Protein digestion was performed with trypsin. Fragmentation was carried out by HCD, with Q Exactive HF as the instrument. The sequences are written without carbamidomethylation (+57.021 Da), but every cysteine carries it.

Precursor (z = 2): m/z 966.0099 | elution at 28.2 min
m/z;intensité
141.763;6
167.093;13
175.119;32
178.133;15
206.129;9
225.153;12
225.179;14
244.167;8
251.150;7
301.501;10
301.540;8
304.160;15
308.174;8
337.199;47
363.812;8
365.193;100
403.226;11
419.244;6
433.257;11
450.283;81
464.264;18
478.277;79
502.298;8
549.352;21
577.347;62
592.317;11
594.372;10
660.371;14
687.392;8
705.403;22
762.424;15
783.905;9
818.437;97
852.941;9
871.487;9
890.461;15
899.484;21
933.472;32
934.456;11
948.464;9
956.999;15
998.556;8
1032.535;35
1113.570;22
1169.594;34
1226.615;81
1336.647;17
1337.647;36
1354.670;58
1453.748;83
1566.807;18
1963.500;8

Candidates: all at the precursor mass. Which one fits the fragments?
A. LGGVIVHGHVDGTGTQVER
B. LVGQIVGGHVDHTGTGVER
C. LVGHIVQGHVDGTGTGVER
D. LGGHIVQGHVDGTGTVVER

Candidate D: LGGHIVQGHVDGTGTVVER. Matched b and y ions: 3 for A, 3 for B, 3 for C and 22 for D.

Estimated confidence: 0.99
Fragment annotation: 175.119 is y1, 251.150 is internal-HI, 304.160 is y2, 308.174 is internal-GHI, 337.199 is a4, 365.193 is b4, 403.226 is y3, 450.283 is a5, 478.277 is b5, 502.298 is y4, 549.352 is a6, 577.347 is b6, 660.371 is y6, 687.392 is b7-H2O, 705.403 is b7, 762.424 is b8, 783.905 is y15++, 818.437 is y8, 871.487 is a9, 899.484 is b9, 933.472 is y9, 956.999 is precursor-H2O++, 998.556 is b10, 1032.535 is y10, 1113.570 is b11, 1169.594 is y11, 1226.615 is y12, 1336.647 is y13-H2O, 1337.647 is y13-NH3, 1354.670 is y13, 1453.748 is y14, 1566.807 is y15